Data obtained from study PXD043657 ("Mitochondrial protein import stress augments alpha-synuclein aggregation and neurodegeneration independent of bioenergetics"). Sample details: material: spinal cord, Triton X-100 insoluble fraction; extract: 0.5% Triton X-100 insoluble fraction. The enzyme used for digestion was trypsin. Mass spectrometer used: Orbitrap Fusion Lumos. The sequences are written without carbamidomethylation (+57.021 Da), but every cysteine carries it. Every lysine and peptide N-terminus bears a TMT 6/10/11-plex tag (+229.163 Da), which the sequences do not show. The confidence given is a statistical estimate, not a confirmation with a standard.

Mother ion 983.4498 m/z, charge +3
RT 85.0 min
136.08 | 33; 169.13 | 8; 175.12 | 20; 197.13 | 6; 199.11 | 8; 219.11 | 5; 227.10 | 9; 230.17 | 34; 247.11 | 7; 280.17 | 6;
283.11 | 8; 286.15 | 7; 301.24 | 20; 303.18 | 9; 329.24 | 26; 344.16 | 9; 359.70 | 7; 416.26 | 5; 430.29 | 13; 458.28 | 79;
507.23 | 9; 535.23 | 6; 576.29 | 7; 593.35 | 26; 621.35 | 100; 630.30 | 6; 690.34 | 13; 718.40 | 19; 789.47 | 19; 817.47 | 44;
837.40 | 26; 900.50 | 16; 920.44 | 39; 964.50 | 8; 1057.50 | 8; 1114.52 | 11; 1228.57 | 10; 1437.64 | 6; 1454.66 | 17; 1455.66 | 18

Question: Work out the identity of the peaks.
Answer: b3 (621.35), b2 (458.28), b5 (817.47), y7-CH4SO (920.44), intact tag (230.17), Imm-Y (136.08), b1 (329.24), y6 (837.40), a3 (593.35), a1 (301.24), y1 (175.12), b4 (718.40), a5 (789.47), y12-CH4SO isotope (1455.66), y12-CH4SO (1454.66), b6-CH4SO (900.50), y5 (690.34), a2 (430.29), y9-CH4SO (1114.52), y10-CH4SO (1228.57), PE internal (227.10), YPVM[+15.9949] internal (507.23), PVM[+15.9949] internal (344.16), y2 (303.18), PE-CO internal (199.11), y8-CH4SO (1057.50), PV-CO internal (169.13), b6 (964.50), y2-NH3 (286.15), y4 (576.29), PENGH internal (535.23), PV internal (197.13), y3 (416.26)

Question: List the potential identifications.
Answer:
* VEYPVM[+15.9949]YSTDPENGHM[+15.9949]FNCIQR - 98%

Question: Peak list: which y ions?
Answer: y1, y2, y3, y4, y5 and y6.

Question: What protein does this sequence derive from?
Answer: Glutathione S-transferase 3, mitochondrial (Mgst3, Q9CPU4), residues 38 to 59.

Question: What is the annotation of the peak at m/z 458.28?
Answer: Identity of m/z 458.28: b2 - the first 2 residues (VE), charge 1+.

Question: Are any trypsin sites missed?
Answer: Zero missed sites.